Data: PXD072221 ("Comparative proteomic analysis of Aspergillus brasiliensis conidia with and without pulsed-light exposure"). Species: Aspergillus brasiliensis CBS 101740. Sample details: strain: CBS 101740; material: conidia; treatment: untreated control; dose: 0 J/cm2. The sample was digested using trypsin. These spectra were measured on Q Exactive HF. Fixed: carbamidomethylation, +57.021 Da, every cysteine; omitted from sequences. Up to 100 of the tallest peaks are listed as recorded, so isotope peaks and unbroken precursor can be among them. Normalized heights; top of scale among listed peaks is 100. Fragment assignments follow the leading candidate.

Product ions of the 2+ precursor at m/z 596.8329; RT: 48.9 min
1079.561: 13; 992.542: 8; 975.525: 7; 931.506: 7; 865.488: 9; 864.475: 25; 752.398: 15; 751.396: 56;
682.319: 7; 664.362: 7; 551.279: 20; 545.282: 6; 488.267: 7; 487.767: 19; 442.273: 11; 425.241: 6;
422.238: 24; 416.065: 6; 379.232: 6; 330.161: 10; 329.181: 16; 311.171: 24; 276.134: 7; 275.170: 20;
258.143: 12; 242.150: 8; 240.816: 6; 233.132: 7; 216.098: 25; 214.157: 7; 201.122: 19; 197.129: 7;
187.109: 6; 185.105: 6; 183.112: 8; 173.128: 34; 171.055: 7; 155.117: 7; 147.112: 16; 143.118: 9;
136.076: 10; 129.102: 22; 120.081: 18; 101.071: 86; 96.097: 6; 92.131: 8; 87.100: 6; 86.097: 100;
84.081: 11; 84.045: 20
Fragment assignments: y_1 = 147.112, y_2 = 275.170, y_3 = 422.238, y_4 = 551.279, y_5 = 664.362, y_6 = 751.396, y_7 = 864.475, y_8 = 992.542, y_9 = 1079.561, b_2 = 201.122, b_3 = 329.181, y_1-H2O = 129.102, y_2-NH3 = 258.143, y_8-H2O 2+ = 487.767, b_2-H2O = 183.112, b_3-H2O = 311.171, b_4-NH3 = 425.241, a_2 = 173.128, SQ internal = 216.098, QI internal = 242.150, FQ internal = 276.134, immonium E-H2O = 84.045, immonium K-NH3 = 84.081, immonium L/I = 86.097, immonium Q = 101.071, immonium F = 120.081, immonium L/I M+1 = 87.100, y_8-H2O 2+ M+1 = 488.267, y_6 M+1 = 752.398
Peptide: LSQISIEFQK (99%)
Molecular formula: C54H89N13O17; Calculated monoisotopic mass: 1191.6499 Da; Error: +1.1 ppm; Share of listed intensity explained: 81%; Cleavages seen: 9 of 9; From protein: Peptidase M3A/M3B catalytic domain-containing protein (ASPBRDRAFT_54188, A0A1L9UL03); Position in protein: 161-170; Protein's organism: Aspergillus brasiliensis; Stretches of unproven order: none